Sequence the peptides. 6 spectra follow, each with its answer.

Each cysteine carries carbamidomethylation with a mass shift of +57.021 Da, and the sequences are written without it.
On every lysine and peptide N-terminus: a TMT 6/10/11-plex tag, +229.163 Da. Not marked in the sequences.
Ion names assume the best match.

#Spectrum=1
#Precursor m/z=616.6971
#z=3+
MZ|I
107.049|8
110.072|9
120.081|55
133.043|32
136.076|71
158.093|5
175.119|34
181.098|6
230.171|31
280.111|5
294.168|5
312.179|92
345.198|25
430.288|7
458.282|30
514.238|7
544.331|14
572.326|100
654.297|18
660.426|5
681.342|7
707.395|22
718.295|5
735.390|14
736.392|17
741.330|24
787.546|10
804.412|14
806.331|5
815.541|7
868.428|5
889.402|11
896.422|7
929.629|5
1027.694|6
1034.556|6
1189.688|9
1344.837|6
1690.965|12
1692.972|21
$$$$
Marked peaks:
175.12: y1 +R
815.54: b3 +EKV
1027.69: b5 +LV
158.09: y1-17
787.55: a3
133.04: Imm-C(cam)
230.17: cleaved tag
Assignment: EKVLVTTNVCAR, 90%
Modifications: only the fixed ones | Elemental formula: C74[13C]8H144N20[15N]2O23S | Calculated mass: 1847.0704 Da

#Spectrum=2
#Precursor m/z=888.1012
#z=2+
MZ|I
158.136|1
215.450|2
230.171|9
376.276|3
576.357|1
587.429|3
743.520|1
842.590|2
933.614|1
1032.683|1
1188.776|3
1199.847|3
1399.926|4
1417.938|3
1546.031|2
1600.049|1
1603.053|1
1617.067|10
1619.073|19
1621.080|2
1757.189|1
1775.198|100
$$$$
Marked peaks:
376.28: y1 +K
576.36: y3 +AE
933.61: y4 +K
1032.68: y5 +V
1188.78: y7 +GV
587.43: b1 +K
743.52: b3 +GV
842.59: b4 +V
1199.85: b5 +K
1399.93: b7 +AE
1775.20: p
230.17: cleaved tag
Assignment: KGVVKAEK, 90%
Modifications: only the fixed ones | Elemental formula: C70[13C]16H151N15[15N]4O19 | Calculated mass: 1774.1852 Da

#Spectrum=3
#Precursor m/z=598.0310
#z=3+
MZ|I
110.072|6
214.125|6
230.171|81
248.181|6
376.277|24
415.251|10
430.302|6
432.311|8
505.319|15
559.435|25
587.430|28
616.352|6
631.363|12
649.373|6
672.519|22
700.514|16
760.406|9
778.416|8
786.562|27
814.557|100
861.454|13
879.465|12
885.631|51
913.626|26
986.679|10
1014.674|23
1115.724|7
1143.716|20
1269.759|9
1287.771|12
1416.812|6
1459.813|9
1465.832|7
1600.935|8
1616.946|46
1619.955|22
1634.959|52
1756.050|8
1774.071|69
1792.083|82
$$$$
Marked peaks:
376.28: y1 +K
587.43: b1 +K
700.51: b2 +I
814.56: b3 +N
1416.81: b9
559.44: a1
672.52: a2
786.56: a3
1792.08: p
230.17: cleaved tag
Assignment: KINPTESTSK, 90%
Modifications: only the fixed ones | Elemental formula: C70[13C]12H141N16[15N]3O24 | Calculated mass: 1791.0710 Da | Taxon: Homo sapiens

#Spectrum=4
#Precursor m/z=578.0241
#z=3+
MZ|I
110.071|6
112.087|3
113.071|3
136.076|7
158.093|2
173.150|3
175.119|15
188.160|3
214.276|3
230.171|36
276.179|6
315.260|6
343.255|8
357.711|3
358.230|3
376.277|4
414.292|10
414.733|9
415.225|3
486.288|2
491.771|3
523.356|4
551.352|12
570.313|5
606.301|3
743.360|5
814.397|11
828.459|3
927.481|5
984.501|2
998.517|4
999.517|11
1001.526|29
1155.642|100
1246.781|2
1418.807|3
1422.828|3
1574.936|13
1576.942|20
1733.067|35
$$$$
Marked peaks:
376.28: y1 +K
1246.78: y7
358.23: b1 +Q
486.29: b2 +Q
230.17: cleaved tag
Assignment: QQLEAAKEK, 90%
Modifications: only the fixed ones | Elemental formula: C68[13C]12H137N16[15N]3O22 | Calculated mass: 1731.0499 Da | Taxon: Homo sapiens

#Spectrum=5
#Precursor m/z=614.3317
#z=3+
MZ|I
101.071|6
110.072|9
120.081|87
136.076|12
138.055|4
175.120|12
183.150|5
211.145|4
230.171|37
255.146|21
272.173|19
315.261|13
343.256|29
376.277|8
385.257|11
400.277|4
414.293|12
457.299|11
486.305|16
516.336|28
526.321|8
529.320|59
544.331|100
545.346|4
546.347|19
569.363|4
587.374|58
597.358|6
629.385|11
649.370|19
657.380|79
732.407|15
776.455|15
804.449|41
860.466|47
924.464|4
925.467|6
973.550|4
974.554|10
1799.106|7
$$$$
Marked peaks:
175.12: y1 +R
272.17: y2 +P
385.26: y3 +L
486.31: y4 +T
649.37: y5 +Y
924.46: y8 +GAM[+15.9949]
343.26: b1 +I
414.29: b2 +A
529.32: b3 +D
657.38: b4 +Q
804.45: b5 +F
974.55: b7 +LG
255.15: y2-17
732.41: y6-64
860.47: y8-64
973.55: y9-64
315.26: a1
629.39: a4
776.46: a5
183.15: LP-28 internal
211.15: LP internal
101.07: Imm-Q
120.08: Imm-F
136.08: Imm-Y
230.17: cleaved tag
Assignment: IADQFLGAM[+15.9949]YTLPR, 99%
Modifications: oxidation on M9 | Elemental formula: C81[13C]4H134N19[15N]O23S | Calculated mass: 1839.9756 Da | Taxon: Homo sapiens

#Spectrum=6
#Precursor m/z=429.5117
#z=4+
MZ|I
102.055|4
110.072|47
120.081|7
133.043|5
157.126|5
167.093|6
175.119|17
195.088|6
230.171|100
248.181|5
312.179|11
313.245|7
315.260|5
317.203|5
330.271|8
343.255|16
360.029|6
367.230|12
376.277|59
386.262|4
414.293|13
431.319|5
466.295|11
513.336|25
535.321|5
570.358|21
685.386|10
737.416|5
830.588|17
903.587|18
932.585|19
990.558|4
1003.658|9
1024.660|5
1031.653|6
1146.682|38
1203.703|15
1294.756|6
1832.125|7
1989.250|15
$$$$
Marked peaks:
376.28: y1 +K
513.34: y2 +H
570.36: y3 +G
685.39: y4 +D
343.26: b1 +L
414.29: b2 +A
466.30: b4(2+) +CK
315.26: a1
110.07: Imm-H
133.04: Imm-C(cam)
230.17: cleaved tag
Assignment: LACKVDGHK, 99%
Modifications: only the fixed ones | Elemental formula: C67[13C]12H134N17[15N]3O19S | Calculated mass: 1714.0168 Da | Taxon: Homo sapiens

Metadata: Source organism: Homo sapiens. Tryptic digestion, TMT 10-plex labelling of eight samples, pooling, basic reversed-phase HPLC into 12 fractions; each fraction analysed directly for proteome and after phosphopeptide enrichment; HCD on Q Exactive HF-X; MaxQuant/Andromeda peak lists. The protease here was trypsin. Source instrument: Q Exactive HF-X. These are deconvoluted peaks, so an ion of higher charge, the precursor included, can appear at its 1+ m/z.